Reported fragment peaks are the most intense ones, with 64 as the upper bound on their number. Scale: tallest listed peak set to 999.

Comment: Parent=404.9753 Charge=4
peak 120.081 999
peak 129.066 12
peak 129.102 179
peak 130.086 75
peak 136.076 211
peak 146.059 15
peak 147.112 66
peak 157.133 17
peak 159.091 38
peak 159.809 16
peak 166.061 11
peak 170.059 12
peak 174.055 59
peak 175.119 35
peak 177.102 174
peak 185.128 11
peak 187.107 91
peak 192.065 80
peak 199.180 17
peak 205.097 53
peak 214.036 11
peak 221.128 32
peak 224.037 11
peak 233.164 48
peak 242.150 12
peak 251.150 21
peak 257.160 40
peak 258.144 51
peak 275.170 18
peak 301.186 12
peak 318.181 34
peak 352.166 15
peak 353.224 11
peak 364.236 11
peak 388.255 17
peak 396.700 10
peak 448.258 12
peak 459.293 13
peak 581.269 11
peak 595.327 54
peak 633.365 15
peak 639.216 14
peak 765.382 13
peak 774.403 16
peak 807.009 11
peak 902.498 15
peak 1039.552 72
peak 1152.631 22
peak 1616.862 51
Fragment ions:
m/z 120.08: immonium F
m/z 129.10: y1-H2O
m/z 130.09: y1-NH3
m/z 147.11: y1
m/z 157.13: int. AL-CO
m/z 177.10: a2
m/z 185.13: int. AL
m/z 205.10: b2
m/z 242.15: int. LQ
m/z 251.15: int. LH
m/z 257.16: y2-H2O
m/z 258.14: y2-NH3
m/z 275.17: y2
m/z 318.18: int. GFI
m/z 352.17: b3
m/z 364.24: int. ILH
m/z 388.26: y3
m/z 459.29: y4
m/z 633.37: y11²⁺
m/z 774.40: y7
m/z 902.50: y8
m/z 1039.55: y9
m/z 1152.63: y10
Candidate: FGFILHKDEAALQK
Certainty: very strong
Modified residues: none; Monoisotopic mass: 1615.8722 Da; Error: -0.1 ppm; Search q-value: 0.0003; Observed mass: 1615.872 Da

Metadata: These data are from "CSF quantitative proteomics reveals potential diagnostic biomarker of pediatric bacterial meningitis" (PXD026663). Sample species: Homo sapiens. Recorded for this sample: material: cerebrospinal fluid. The sample was digested using trypsin. Instrument of acquisition: Q Exactive. Note that fragments of known charge are reported as if singly charged.